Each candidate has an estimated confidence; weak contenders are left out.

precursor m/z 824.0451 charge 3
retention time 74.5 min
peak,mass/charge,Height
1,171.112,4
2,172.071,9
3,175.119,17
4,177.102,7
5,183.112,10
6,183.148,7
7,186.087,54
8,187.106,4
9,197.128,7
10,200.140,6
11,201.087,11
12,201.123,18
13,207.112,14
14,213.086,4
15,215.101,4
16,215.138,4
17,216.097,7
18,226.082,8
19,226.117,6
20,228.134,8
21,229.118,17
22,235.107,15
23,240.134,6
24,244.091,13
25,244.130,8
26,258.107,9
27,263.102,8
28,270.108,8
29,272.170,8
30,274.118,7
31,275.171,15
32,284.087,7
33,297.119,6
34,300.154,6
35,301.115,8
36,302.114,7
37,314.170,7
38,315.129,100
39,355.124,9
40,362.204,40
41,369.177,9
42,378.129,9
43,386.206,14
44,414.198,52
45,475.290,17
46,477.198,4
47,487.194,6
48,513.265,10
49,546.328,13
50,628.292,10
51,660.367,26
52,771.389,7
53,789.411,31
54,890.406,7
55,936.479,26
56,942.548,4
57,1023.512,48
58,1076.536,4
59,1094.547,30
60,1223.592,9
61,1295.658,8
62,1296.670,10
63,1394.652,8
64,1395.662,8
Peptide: [+57.0215]-GAEVVDFDWGNEASFENALSGAK
Assignment confidence: medium, 75%
Measured neutral mass: 2469.113 Da
Fragment assignments:
315.13 → b3+
186.09 → b2+
414.20 → b4+
1023.51 → y10+
362.20 → y4+
789.41 → y8+
1094.55 → y11+
660.37 → y7+
936.48 → y9+
201.12 → y2-NH3+
475.29 → y5+
229.12 → internal-EV
275.17 → y3+
235.11 → internal-SF
207.11 → internal-SF-CO
386.21 → y8-H2O++
546.33 → y6+
244.09 → internal-NE
201.09 → internal-AE
513.27 → b5+
628.29 → b6+
378.13 → internal-DFD
172.07 → internal-GN
1223.59 → y12+
263.10 → internal-DF
226.08 → internal-NE-H2O
1395.66 → y14+ iso1
301.12 → internal-GNE
1394.65 → y14+
274.12 → internal-DW-CO
302.11 → internal-DW
216.10 → internal-SGA
314.17 → internal-VVD
300.15 → internal-AEV
487.19 → internal-WGNE
200.14 → y2-H2O+
297.12 → b3-H2O+
187.11 → internal-VD-CO
1076.54 → y11-H2O+
477.20 → internal-VDFD
215.10 → internal-VD

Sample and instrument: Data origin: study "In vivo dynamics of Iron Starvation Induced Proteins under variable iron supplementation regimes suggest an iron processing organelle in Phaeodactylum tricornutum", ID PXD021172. The sample was obtained from Phaeodactylum tricornutum. The sample: material: cells. enzyme=trypsin. What were the spectra measured on? Q Exactive Plus.